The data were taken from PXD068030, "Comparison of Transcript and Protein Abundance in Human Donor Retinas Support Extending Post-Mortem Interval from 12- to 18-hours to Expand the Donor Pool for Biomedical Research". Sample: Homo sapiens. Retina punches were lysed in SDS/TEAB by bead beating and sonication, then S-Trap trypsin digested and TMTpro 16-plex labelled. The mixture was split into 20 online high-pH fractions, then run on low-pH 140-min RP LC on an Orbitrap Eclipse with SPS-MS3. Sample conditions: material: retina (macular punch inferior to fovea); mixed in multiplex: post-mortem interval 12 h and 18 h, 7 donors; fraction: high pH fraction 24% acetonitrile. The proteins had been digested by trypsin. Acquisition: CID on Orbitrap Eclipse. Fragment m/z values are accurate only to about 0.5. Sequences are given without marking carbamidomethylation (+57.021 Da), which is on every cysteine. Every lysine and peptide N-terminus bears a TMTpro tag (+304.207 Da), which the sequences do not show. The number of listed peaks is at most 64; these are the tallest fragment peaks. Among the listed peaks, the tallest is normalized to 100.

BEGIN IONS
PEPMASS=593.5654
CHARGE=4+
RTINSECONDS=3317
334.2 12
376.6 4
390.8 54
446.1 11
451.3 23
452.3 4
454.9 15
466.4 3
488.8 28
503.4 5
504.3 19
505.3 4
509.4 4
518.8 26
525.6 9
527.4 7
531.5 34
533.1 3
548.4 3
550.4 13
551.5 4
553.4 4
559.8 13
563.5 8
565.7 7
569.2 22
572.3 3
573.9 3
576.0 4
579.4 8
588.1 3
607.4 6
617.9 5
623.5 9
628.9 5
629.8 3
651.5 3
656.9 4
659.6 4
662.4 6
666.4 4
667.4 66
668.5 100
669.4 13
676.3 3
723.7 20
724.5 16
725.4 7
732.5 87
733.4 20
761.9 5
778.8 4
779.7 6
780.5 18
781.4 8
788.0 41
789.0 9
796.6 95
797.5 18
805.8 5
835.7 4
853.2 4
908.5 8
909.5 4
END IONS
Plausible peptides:
* AQYLQQCPFEDHVK: very high
Formula: C94[13C]14H165N23[15N]4O30S | Cleavages seen: 7 of 13 | Source protein: Albumin (ALB, P02768) | Measured neutral mass: 2370.232 Da | Cleavage: one end was not made by the enzyme | Stretches of unproven order: A1-Q2, C7-H12
Annotation:
m/z 334.2: b3++
m/z 390.8: b4++
m/z 446.1: y8+++
m/z 451.3: y1
m/z 452.3: y1 iso1
m/z 454.9: b5++
m/z 488.8: y9+++
m/z 504.3: b2
m/z 505.3: b2 iso1
m/z 518.8: b6++
m/z 531.5: y10+++
m/z 550.4: y2
m/z 551.5: y2 iso1
m/z 569.2: y11+++
m/z 623.5: y12+++
m/z 667.4: b3
m/z 668.5: y8++
m/z 732.5: y9++
m/z 780.5: b4
m/z 781.4: b4 iso1
m/z 796.6: y10++
m/z 908.5: b5
m/z 909.5: b5 iso1